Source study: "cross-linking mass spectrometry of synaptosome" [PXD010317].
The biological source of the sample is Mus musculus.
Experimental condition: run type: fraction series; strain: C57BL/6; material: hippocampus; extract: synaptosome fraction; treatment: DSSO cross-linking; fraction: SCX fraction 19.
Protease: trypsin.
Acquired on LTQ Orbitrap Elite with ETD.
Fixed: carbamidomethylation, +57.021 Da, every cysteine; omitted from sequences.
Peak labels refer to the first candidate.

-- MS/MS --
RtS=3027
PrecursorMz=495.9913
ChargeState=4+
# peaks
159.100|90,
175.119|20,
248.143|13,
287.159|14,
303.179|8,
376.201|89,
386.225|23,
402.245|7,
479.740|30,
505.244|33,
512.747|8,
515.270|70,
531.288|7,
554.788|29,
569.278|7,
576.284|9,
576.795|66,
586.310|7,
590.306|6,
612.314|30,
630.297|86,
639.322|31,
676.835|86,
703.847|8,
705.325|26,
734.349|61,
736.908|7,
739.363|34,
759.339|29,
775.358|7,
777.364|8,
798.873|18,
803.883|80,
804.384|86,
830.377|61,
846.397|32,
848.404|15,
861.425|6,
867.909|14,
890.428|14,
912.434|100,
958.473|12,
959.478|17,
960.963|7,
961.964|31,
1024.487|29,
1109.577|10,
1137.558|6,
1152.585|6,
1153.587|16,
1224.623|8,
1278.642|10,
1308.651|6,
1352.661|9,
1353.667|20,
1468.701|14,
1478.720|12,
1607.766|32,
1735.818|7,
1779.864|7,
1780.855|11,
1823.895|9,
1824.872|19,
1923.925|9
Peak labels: y1 +R = 175.119 | y2 +Q = 303.179 | y3 +V = 402.245 | y4 +E = 531.288 | y6 +ED = 775.358 | y7 +A = 846.397 | y9 +YK = 1137.558 | z1 +R = 159.100 | z2 +Q = 287.159 | z3 +V = 386.225 | z4 +E = 515.270 | z5 +D = 630.297 | z6 +E = 759.339 | z7 +A = 830.377 | z8 +K = 958.473 | z8++ = 479.740 | z10++ +RY = 639.322 | z11++ +E = 703.847 | z12++ +A = 739.363 | z13++ +E = 803.883 | z14++ +Q = 867.909 | c2 +MV = 248.143 | c3 +Q = 376.201 | c4 +E = 505.244 | c5 +A = 576.284 | c6 +E = 705.325 | c7 +R = 861.425 | c8 +Y = 1024.487 | c8++ = 512.747 | c9 +K = 1152.585 | c9++ = 576.795 | c10++ +A = 612.314 | c11 +E = 1352.661 | c11++ = 676.835 | c12++ +D = 734.349 | c13++ +E = 798.873 | c14++ +V = 848.404 | c15++ +Q = 912.434 | z8+H = 959.478 | z10+H = 1278.642 | z12+H = 1478.720 | z13+H = 1607.766 | z14+H = 1735.818 | z13++ 13C = 804.384
Possible peptides:
1. MVQEAERYKAEDEVQR - 0.99
PTMs: none
Theoretical neutral mass: 1979.9371 Da
Precursor error: -0.5 ppm
Share of listed intensity explained: 85%
Cleavages seen: 14 of 15
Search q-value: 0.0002
Observed mass: 1979.936 Da
Residues whose order the peaks leave open: M1-V2